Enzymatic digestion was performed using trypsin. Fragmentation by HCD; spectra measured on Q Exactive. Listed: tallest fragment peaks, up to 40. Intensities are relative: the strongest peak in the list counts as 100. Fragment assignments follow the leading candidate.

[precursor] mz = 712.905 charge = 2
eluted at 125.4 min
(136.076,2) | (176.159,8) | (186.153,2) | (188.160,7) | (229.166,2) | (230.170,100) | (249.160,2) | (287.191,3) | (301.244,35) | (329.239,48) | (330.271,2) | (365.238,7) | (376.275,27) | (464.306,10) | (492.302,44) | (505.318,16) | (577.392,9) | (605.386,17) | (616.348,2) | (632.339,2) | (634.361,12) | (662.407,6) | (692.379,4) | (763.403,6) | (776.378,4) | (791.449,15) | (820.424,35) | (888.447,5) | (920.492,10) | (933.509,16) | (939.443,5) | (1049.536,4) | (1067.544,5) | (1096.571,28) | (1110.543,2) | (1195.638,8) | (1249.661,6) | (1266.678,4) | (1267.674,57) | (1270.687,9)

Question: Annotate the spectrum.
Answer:
ion	m/z
immonium Y	136.076
intact tag	230.170
a1	301.244
b1	329.239
y1	376.275
a2	464.306
b2	492.302
y2	505.318
a3	577.392
b3	605.386
y3-18	616.348
y3	634.361
b4	662.407
y4	763.403
b5	791.449
y5	820.424
b6	920.492
y6	933.509
b7	1049.536
y7	1096.571

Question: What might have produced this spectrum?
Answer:
  (tmt)-VYIGEEEK(tmt)	99%